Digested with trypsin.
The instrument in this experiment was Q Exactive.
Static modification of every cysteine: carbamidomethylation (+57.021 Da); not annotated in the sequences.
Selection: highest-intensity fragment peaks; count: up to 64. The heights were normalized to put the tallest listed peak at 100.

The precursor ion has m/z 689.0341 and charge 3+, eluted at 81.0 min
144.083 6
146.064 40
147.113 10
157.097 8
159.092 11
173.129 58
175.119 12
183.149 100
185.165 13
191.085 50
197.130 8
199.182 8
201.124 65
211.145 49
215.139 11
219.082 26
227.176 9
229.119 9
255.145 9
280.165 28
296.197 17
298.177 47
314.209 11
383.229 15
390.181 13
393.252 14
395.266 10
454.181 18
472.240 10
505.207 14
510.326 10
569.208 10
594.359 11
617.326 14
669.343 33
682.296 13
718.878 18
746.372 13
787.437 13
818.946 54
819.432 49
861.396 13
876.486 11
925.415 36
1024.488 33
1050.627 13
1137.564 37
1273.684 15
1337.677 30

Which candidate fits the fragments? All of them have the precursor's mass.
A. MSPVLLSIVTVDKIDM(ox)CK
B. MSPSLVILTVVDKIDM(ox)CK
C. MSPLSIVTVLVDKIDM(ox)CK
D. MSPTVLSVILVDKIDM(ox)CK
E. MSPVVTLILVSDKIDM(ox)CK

Final answer: C, MSPLSIVTVLVDKIDM(ox)CK.

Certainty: confident, 99%
Assigned peaks:
mz,ion
147.113,y1
191.085,a2
219.082,b2
280.165,internal-SPL-18
296.197,internal-LSI-18
298.177,internal-SPL
314.209,internal-LSI
390.181,y3-64
454.181,y3
472.240,internal-DKID
505.207,y4-64
569.208,y4
669.343,y11^2
682.296,y5
718.878,y12^2
818.946,y14^2
925.415,y7
1024.488,y8
1137.564,y9
1273.684,y11-64
1337.677,y11